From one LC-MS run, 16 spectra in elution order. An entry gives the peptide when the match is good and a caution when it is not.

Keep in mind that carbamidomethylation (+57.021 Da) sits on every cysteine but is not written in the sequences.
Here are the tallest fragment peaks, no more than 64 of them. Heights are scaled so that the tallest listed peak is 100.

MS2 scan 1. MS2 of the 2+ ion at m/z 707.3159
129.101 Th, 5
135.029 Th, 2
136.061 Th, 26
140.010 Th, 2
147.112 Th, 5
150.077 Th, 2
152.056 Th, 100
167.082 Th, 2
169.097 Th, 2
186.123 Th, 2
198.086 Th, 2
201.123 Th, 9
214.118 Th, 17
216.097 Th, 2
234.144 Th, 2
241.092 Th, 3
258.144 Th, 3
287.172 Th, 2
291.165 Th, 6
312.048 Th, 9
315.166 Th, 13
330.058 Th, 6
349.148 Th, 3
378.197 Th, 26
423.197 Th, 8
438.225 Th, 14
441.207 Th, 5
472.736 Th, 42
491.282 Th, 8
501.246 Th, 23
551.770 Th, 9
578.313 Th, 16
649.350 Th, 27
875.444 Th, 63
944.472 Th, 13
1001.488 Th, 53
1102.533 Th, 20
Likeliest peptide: GGVTGS(ph)PEASISGSK (confidence 0.99)
Interpreted peaks:
147.112	y1
234.144	y2
291.165	y3
378.197	y4
491.282	y5
578.313	y6
649.350	y7
875.444	y9
438.225	y9 2+
214.118	b3
315.166	b4
129.101	y1-H2O
944.472	y10-H3PO4
472.736	y10-H3PO4 2+
1001.488	y11-H3PO4
501.246	y11-H3PO4 2+
1102.533	y12-H3PO4
551.770	y12-H3PO4 2+
441.207	b6-H3PO4
186.123	a3
287.172	a4
201.123	int VT
258.144	int GVT

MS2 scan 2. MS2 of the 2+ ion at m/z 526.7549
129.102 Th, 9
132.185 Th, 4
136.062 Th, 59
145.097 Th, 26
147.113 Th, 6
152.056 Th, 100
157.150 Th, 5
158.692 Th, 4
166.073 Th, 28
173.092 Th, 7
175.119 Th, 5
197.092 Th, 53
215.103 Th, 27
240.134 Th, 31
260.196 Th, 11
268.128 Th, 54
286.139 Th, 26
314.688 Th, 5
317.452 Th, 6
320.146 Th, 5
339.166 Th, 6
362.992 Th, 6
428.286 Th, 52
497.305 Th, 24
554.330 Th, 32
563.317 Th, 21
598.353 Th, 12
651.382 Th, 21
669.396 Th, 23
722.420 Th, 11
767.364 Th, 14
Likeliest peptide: (ac)-ATAATS(ph)PALK (confidence 0.98)
Interpreted peaks:
147.113	y1
260.196	y2
428.286	y4
767.364	y7
215.103	b2
286.139	b3
129.102	y1-H2O
497.305	y5-H3PO4
598.353	y6-H3PO4
669.396	y7-H3PO4
197.092	b2-H2O
268.128	b3-H2O
339.166	b4-H2O
145.097	int TA-CO
173.092	int TA

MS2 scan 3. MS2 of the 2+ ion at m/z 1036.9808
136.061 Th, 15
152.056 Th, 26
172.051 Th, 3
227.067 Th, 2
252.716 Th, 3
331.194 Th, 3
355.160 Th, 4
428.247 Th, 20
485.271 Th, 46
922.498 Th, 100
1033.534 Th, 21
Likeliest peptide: ALSGTS(ph)PDDVQPGPSVGPPSK (confidence 0.50); ALSGT(ph)SPDDVQPGPSVGPPSK (confidence 0.05); another sequence or form (confidence 0.45)
The peaks do not settle the modification site.
Interpreted peaks (first sequence):
331.194	y3
428.247	y4
485.271	y5
922.498	y10
1033.534	y11-NH3

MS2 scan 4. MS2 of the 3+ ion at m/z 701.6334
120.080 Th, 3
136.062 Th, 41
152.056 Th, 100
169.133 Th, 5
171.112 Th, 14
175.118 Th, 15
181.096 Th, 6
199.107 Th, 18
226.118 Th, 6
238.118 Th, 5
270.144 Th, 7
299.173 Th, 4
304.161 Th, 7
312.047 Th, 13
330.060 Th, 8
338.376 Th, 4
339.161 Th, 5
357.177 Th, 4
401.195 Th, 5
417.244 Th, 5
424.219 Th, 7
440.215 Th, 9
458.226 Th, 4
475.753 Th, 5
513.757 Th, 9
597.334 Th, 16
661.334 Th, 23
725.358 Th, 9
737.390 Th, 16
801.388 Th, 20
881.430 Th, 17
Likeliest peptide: TPASTPVSGT(ph)PQAS(ph)PM(ox)IER (confidence 0.45); TPASTPVS(ph)GTPQAS(ph)PM(ox)IER (confidence 0.40); TPAST(ph)PVSGTPQAS(ph)PM(ox)IER (confidence 0.15)
The peaks do not settle the modification site.
Interpreted peaks (first sequence):
175.118	y1
304.161	y2
417.244	y3
661.334	y5
199.107	b2
270.144	b3
357.177	b4
458.226	b5
597.334	y5-CH4SO
801.388	y7-H3PO4
401.195	y7-H3PO4 2+
513.757	y9-H3PO4 2+
181.096	b2-H2O
440.215	b5-H2O
881.430	b10-H3PO4
171.112	a2
226.118	int PQ

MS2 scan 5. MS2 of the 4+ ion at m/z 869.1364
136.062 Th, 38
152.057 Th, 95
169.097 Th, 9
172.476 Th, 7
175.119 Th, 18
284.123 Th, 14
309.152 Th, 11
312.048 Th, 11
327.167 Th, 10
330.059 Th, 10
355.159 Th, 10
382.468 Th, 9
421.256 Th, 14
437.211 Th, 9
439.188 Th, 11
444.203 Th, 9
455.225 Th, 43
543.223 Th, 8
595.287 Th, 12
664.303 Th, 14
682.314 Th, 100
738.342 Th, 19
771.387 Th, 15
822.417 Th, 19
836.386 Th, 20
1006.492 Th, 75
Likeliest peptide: GGQGDPAVPTQQPADPSTPEQQNS(ph)PSGSEQFVR (confidence 0.90)
Interpreted peaks:
175.119	y1
421.256	y3
822.417	y7
455.225	y8 2+
1006.492	y9
682.314	b8
595.287	y11-H3PO4 2+
836.386	y15-H3PO4 2+
664.303	b8-H2O
169.097	int PA
284.123	int DPA
327.167	int PTQ
355.159	int PEQ

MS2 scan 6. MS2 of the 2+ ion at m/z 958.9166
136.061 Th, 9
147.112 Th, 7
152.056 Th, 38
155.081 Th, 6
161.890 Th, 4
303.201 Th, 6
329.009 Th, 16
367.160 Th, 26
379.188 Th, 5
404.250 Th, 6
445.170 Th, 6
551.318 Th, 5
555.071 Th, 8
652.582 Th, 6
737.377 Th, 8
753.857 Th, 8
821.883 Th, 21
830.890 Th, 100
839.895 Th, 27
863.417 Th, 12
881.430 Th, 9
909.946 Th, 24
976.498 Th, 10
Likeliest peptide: GTPGPDSSGSLGS(ph)GEFTGVK (confidence 0.35); GTPGPDSSGS(ph)LGSGEFTGVK (confidence 0.30); GTPGPDSS(ph)GSLGSGEFTGVK (confidence 0.15); GTPGPDS(ph)SGSLGSGEFTGVK (confidence 0.15)
The peaks do not settle the modification site.
Interpreted peaks (first sequence):
147.112	y1
303.201	y3
404.250	y4
551.318	y5
737.377	y7
863.417	y9-H3PO4
976.498	y10-H3PO4
753.857	y16-H3PO4 2+
830.890	y18-H3PO4 2+
881.430	y19-H3PO4 2+
155.081	int PG
367.160	int PGPD

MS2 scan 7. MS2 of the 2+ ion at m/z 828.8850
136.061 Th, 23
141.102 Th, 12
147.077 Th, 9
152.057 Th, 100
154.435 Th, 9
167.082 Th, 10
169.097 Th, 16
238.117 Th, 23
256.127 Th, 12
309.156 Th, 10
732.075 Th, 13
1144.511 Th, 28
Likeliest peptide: APSASVDSSLY(ph)NLPR (confidence 0.30); APSASVDSS(ph)LYNLPR (confidence 0.15); APSASVDS(ph)SLYNLPR (confidence 0.10); another sequence or form (confidence 0.45)
The peaks do not settle the modification site.
Interpreted peaks (first sequence):
1144.511	y9
169.097	b2
256.127	b3
238.117	b3-H2O
309.156	b4-H2O
141.102	a2

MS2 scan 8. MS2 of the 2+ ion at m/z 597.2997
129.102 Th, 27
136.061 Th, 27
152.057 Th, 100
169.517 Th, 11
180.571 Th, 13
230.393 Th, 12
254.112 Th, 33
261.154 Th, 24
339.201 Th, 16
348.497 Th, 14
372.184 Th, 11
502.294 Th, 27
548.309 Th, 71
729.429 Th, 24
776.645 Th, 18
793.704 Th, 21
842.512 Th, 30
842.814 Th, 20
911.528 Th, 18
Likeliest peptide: SPS(ph)LNLLQNK (confidence 0.60); S(ph)PSLNLLQNK (confidence 0.35)
The peaks do not settle the modification site.
Interpreted peaks (first sequence):
261.154	y2
502.294	y4
729.429	y6
842.512	y7
129.102	y1-H2O
372.184	y3-NH3
911.528	y8-H3PO4
254.112	b3-H3PO4
548.309	prec-H3PO4 2+

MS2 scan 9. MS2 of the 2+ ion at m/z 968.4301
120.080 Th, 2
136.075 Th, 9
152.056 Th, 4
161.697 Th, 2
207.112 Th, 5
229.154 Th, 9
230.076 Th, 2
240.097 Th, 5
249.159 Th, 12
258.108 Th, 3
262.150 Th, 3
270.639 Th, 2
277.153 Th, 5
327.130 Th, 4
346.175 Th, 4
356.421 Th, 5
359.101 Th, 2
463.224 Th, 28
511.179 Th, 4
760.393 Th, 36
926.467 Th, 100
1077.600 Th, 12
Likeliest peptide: IYSFTDNAPS(ph)PSIGGSSR (confidence 0.90)
Interpreted peaks:
262.150	y2
463.224	y5
760.393	y8
277.153	b2
926.467	y10-H3PO4
346.175	b3-H2O
249.159	a2
230.076	int DN
120.080	imm. F
136.075	imm. Y

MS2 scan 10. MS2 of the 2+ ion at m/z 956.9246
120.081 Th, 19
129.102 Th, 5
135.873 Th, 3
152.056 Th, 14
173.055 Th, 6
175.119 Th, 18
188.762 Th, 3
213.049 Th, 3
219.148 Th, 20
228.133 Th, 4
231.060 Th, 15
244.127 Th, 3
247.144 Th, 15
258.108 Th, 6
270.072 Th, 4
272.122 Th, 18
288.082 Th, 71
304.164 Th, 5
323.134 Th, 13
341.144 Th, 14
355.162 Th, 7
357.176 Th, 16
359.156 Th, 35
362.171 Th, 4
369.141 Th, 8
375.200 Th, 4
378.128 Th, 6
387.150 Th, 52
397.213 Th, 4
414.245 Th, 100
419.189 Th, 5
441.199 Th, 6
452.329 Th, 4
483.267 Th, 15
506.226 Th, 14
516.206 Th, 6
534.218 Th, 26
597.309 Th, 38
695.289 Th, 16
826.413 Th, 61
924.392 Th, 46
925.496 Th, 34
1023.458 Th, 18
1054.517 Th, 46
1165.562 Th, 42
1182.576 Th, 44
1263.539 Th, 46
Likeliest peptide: DDGVFVQEVTQNS(ph)PAAR (confidence 0.99)
Interpreted peaks:
175.119	y1
414.245	y4
695.289	y6
924.392	y8
1023.458	y9
231.060	b2
288.082	b3
387.150	b4
534.218	b5
483.267	y5-H3PO4
597.309	y6-H3PO4
826.413	y8-H3PO4
1054.517	y10-H3PO4
1182.576	y11-H3PO4
1263.539	y11-NH3
213.049	b2-H2O
270.072	b3-H2O
369.141	b4-H2O
516.206	b5-H2O
359.156	a4
506.226	a5
173.055	int DG
219.148	int VF-CO
228.133	int VQ
247.144	int VF
258.108	int QE
272.122	int DGV
304.164	int GVF
357.176	int VQE
375.200	int FVQ
419.189	int DGVF
120.081	imm. F

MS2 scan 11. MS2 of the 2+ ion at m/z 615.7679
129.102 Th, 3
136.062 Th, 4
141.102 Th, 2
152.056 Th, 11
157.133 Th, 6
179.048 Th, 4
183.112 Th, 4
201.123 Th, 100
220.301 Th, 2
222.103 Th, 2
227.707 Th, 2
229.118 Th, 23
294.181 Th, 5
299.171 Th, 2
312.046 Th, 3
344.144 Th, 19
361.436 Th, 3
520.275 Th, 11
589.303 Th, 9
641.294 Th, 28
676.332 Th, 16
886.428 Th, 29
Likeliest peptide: DIDISS(ph)PEFK (confidence 0.95)
Interpreted peaks:
294.181	y2
520.275	y4
229.118	b2
344.144	b3
129.102	y1-H2O
589.303	y5-H3PO4
676.332	y6-H3PO4
201.123	a2

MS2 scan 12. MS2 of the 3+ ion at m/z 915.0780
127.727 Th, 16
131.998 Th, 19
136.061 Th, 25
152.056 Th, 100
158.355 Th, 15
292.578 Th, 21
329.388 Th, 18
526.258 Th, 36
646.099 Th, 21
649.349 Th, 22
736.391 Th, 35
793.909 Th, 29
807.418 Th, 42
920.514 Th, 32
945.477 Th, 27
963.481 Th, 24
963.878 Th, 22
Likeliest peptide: TPNNVVST(ph)PAPS(ph)PDASQLASSLSSQK (confidence 0.30); TPNNVVS(ph)TPAPS(ph)PDASQLASSLSSQK (confidence 0.10); TPNNVVST(ph)PAPSPDAS(ph)QLASSLSSQK (confidence 0.10); another sequence or form (confidence 0.50)
The peaks do not settle the modification site.
Interpreted peaks (first sequence):
649.349	y6
736.391	y7
807.418	y8
920.514	y9
526.258	b5
963.481	b10-H3PO4

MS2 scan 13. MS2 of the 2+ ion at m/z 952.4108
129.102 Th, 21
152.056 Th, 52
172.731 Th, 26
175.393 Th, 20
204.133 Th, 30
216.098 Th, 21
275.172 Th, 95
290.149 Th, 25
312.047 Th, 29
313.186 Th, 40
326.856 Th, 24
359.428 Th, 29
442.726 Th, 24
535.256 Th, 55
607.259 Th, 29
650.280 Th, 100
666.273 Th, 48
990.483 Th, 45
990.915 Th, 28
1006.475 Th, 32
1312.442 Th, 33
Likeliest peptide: IAQSM(ox)S(ph)EANLIDMEAGK (confidence 0.70); IAQS(ph)M(ox)SEANLIDMEAGK (confidence 0.20)
The peaks do not settle the modification site.
Interpreted peaks (first sequence):
204.133	y2
275.172	y3
535.256	y5
650.280	y6
990.483	y9
313.186	b3
129.102	y1-H2O
216.098	int QS

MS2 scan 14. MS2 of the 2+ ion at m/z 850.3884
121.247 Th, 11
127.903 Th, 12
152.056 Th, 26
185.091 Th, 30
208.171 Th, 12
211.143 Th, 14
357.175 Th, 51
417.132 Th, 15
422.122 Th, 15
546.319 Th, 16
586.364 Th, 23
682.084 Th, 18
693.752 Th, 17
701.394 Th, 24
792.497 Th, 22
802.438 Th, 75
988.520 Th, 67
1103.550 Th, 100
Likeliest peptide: TT(ph)AGSVDWTDQLGLR (confidence 0.40); T(ph)TAGSVDWTDQLGLR (confidence 0.35); TTAGS(ph)VDWTDQLGLR (confidence 0.20)
The peaks do not settle the modification site.
Interpreted peaks (first sequence):
586.364	y5
701.394	y6
802.438	y7
988.520	y8
1103.550	y9
185.091	b2-H3PO4
357.175	int DQL

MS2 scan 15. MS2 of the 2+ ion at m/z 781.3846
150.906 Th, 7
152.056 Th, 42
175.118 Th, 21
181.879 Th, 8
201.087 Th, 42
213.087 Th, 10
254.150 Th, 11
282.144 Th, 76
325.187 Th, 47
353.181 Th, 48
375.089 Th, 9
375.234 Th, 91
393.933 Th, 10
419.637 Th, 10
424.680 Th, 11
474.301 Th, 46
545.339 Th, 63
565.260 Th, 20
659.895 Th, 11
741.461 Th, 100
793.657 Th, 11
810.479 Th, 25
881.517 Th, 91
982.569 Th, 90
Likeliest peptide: (pyro)-QGLAETAS(ph)PVAVSLR (confidence 0.99)
Interpreted peaks:
175.118	y1
375.234	y3
474.301	y4
545.339	y5
741.461	y7
282.144	b3
353.181	b4
810.479	y8-H3PO4
881.517	y9-H3PO4
982.569	y10-H3PO4
565.260	b6-H2O
254.150	a3
325.187	a4
201.087	int AE

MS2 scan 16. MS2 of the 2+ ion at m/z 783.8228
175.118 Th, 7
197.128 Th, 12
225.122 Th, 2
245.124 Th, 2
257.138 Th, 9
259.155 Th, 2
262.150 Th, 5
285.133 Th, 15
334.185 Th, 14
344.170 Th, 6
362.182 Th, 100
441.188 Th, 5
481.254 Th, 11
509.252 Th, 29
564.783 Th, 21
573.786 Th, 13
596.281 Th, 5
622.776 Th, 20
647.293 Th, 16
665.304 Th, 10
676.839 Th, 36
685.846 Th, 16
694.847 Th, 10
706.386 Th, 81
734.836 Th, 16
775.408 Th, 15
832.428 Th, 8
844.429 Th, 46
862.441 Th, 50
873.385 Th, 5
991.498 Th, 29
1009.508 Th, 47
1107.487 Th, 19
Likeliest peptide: (ac)-S(ph)IHFSS(ph)PVFTSR (confidence 0.99)
Interpreted peaks:
175.118	y1
262.150	y2
706.386	y6
873.385	y7
1107.487	y9
622.776	y10 2+
245.124	y2-NH3
775.408	y7-H3PO4
862.441	y8-H3PO4
1009.508	y9-H3PO4
573.786	y10-H3PO4 2+
225.122	b2-H3PO4
362.182	b3-H3PO4
509.252	b4-H3PO4
596.281	b5-H3PO4
734.836	prec-H3PO4 2+
197.128	int PV
257.138	int HF-CO
285.133	int HF

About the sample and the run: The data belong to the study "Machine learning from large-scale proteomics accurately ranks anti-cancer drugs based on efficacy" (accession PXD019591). The sample was sourced from Homo sapiens. Sample conditions: material: cancer cell line. The digest was prepared with trypsin. The measurements were made on Q Exactive Plus.